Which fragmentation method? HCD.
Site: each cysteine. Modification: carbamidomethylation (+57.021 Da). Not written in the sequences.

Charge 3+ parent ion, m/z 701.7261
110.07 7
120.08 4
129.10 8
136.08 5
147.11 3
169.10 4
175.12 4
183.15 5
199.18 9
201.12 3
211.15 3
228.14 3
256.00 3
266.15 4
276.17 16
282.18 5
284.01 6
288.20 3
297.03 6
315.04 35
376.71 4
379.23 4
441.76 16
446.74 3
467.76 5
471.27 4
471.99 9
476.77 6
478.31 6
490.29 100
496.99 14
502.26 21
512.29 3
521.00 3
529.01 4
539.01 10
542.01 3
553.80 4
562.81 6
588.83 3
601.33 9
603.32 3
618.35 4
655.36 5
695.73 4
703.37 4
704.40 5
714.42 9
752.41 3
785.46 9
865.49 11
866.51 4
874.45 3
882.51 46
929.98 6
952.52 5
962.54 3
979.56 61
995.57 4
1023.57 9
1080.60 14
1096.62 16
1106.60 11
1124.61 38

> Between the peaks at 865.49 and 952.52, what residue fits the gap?
Gap of 87.03 observed, consistent with residue mass 87.03 for serine (S).

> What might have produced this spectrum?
{"LNSRPSPISATPPALVPETR": "99%"}

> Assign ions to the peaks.
y9++ 490.29
y9 979.56
y8 882.51
b11 1124.61
y4 502.26
y8++ 441.76
a11 1096.62
y2 276.17
b11-H2O 1106.60
b8 865.49
y5 601.33
y6 714.42
y7 785.46
b10 1023.57
b9++ 476.77
int PPALV 478.31
b11++ 562.81
b9-H2O++ 467.76
b9 952.52
int PAL 282.18
int PI-CO 183.15
int PPAL 379.23
y1 175.12
b7++ 376.71
a10 995.57
int PA 169.10
int PPA 266.15
b4 471.27
b11-H2O++ 553.80
b7 752.41
b10++ 512.29
int PI 211.15
int IS 201.12
y9-NH3 962.54
b2 228.14

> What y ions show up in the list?
y1, y2, y4, y5, y6, y7, y8 and y9.

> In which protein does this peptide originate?
F-box only protein 42 (FBXO42, Q6P3S6), residues 368 to 387.

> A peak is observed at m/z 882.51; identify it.
For m/z 882.51, the assignment is y8: the last 8 residues (PALVPETR), charge 1+.